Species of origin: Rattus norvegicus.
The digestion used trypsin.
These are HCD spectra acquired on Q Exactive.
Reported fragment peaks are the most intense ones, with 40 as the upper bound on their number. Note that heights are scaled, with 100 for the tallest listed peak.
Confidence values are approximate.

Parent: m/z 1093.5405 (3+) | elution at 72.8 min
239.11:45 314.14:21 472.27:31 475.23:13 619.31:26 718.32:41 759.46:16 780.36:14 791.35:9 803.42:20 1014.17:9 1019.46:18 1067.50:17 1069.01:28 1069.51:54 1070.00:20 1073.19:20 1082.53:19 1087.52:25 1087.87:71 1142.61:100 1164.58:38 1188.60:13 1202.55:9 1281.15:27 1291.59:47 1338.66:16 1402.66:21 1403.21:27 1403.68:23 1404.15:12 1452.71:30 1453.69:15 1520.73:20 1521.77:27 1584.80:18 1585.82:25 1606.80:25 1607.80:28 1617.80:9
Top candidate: unidentified